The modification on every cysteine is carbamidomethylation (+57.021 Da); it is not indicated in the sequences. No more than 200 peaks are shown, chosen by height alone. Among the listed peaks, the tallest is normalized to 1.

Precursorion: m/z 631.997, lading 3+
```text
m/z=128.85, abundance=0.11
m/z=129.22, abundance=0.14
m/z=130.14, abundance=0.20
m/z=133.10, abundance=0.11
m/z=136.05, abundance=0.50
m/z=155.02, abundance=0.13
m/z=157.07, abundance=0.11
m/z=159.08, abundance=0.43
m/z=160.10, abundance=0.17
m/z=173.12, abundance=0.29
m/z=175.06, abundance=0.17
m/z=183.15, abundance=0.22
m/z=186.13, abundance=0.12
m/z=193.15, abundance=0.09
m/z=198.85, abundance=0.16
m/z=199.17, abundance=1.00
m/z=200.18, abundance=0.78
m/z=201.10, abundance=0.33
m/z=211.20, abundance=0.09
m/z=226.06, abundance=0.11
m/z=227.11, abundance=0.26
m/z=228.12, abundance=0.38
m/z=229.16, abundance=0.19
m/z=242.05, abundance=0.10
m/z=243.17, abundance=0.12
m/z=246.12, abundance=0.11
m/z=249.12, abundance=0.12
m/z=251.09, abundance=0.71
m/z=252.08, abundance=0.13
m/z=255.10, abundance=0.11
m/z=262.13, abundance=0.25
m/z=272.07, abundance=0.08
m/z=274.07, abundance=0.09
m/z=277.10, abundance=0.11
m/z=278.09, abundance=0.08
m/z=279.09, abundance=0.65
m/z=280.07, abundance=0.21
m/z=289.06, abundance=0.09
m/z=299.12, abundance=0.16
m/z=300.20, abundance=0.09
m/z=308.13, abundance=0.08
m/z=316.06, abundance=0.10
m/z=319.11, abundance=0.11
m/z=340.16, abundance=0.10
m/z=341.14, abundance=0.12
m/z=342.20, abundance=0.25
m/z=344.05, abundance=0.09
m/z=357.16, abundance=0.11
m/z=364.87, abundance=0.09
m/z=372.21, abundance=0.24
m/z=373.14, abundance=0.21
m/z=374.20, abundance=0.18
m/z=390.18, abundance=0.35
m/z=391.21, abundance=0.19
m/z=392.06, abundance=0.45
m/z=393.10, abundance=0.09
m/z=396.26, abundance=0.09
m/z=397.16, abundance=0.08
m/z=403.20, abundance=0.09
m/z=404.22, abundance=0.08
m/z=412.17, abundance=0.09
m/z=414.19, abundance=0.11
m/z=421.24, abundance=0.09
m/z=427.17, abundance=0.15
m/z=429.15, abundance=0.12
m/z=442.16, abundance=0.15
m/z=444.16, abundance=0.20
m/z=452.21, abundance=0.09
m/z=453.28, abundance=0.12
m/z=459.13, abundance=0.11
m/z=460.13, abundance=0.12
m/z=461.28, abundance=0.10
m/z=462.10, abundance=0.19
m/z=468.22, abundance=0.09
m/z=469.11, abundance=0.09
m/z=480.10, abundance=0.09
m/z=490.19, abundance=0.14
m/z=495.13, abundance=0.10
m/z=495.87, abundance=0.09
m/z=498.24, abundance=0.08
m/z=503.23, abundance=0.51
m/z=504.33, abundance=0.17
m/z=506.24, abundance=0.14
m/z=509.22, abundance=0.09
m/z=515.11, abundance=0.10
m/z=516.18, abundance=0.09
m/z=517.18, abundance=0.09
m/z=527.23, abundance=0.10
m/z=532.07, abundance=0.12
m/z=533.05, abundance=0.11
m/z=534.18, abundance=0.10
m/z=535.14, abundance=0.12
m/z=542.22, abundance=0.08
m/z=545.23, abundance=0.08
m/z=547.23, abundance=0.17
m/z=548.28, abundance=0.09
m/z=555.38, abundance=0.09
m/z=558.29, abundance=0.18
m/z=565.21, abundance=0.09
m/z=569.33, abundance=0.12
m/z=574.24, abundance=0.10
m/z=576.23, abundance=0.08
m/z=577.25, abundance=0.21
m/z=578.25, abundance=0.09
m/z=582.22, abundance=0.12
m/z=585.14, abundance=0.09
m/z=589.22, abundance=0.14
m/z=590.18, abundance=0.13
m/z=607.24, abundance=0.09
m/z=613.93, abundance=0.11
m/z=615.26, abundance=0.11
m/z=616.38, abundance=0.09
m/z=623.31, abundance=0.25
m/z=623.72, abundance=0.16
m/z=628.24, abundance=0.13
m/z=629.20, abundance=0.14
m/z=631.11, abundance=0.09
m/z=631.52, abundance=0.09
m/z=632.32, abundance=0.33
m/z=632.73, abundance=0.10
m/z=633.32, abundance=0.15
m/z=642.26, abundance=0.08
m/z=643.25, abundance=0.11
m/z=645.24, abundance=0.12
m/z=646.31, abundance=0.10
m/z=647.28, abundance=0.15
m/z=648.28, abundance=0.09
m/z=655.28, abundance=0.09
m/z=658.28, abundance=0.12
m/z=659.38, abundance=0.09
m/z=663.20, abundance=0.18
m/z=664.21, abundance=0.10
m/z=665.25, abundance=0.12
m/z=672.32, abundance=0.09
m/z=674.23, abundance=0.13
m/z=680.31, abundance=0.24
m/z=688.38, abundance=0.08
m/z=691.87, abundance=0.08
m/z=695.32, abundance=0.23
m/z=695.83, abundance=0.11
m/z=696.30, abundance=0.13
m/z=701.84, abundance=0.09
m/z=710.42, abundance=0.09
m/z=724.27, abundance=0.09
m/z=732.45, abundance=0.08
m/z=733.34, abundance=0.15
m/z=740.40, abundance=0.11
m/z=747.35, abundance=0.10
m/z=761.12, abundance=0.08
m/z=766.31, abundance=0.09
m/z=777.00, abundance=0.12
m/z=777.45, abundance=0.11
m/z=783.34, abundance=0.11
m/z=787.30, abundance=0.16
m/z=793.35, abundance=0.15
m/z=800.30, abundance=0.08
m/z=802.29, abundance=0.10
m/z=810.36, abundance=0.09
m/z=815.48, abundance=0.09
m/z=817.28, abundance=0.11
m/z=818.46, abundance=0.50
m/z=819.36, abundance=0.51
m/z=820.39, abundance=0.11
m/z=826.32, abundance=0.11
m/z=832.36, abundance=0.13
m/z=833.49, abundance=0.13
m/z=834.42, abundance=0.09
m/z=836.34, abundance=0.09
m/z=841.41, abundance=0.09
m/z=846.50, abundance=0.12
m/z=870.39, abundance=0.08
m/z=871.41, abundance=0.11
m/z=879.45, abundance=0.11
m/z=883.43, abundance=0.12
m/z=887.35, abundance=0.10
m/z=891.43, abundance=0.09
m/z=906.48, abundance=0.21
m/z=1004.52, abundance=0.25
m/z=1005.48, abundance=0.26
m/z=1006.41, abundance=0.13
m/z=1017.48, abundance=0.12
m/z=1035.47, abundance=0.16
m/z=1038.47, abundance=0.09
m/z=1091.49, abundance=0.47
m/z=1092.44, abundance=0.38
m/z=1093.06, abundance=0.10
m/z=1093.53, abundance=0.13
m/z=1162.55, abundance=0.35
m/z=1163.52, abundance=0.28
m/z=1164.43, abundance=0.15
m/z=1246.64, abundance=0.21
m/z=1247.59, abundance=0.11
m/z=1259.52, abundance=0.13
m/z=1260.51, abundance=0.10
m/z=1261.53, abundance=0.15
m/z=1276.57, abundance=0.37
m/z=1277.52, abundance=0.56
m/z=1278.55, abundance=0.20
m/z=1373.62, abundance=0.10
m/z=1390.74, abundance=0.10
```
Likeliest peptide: IIDYLNASWWELKDK
Conf.: very high
Modified residues: none; Cleavages seen: 11 of 14; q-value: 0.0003; Protein match: Peptidase S8 and S53, subtilisin, kexin, sedolisin (Tery_4393, Q10WJ3); Position in protein: 625-639; Measured neutral mass: 1892.969 Da
Fragment annotation: immonium Y (136.05), immonium W (159.08), a2 (199.17), b2 (227.11), y2 (262.13), b3 (342.20), y3-H2O (372.21), y3 (390.18), y4 (503.23), y4 13C (504.33), y11++ (695.32), y12++ (777.00), y6 (818.46), y7 (1004.52), y8 (1091.49), y8 13C (1092.44), y9 (1162.55), y9 13C (1163.52), y10 (1276.57)

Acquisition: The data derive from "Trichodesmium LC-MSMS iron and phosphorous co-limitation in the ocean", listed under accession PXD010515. Organism(s): Trichodesmium erythraeum IMS101. Enzymatic digestion was performed using trypsin. For these measurements the instrument was Orbitrap Fusion. Fragments were measured at unit resolution, so match them within 0.5 m/z.